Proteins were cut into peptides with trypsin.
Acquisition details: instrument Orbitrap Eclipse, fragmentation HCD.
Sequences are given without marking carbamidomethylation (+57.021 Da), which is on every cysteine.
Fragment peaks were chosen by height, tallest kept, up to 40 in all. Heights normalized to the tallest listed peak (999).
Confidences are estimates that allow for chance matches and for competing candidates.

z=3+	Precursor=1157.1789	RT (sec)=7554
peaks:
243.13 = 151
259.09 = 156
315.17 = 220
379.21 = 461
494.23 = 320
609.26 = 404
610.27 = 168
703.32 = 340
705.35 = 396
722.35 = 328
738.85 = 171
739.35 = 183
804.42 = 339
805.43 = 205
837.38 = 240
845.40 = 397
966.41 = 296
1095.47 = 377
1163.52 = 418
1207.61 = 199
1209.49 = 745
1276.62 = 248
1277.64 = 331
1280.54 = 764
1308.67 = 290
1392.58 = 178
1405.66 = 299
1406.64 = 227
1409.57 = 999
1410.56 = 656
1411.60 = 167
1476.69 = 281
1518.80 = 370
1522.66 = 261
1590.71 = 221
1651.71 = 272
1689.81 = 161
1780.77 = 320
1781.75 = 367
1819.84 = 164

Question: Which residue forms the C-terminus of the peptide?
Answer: Arginine (R).

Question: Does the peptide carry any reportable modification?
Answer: No.

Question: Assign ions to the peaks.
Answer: [(1409.57, "y12"), (1280.54, "y11"), (1209.49, "y10"), (379.21, "y3"), (1163.52, "b10"), (609.26, "y5"), (845.40, "b15 2+"), (705.35, "b6"), (1095.47, "y9"), (703.32, "b12 2+"), (804.42, "b7"), (722.35, "y6"), (1780.77, "y15"), (494.23, "y4"), (1405.66, "b12"), (966.41, "y8"), (1476.69, "b13"), (1651.71, "y14"), (1522.66, "y13"), (1276.62, "b11"), (837.38, "y7"), (1590.71, "b14"), (315.17, "b3"), (739.35, "b13 2+ isotope"), (1392.58, "y12-NH3"), (738.85, "b13 2+"), (1689.81, "b15"), (259.09, "internal-EE")]

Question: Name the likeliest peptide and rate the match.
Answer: KADYQVVDDEIEANVEEIEANEEDIDDGFR
Estimated confidence: almost certain, 99%

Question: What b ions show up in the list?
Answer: b3, b6, b7, b10, b11, b12, b13, b14 and b15.

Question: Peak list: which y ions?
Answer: y3, y4, y5, y6, y7, y8, y9, y10, y11, y12, y13, y14 and y15.

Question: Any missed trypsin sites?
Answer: Missed sites: 1, after K1.

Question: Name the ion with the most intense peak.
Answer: m/z 1409.57, ion y12, the last 12 residues (EANEEDIDDGFR), charge 1+.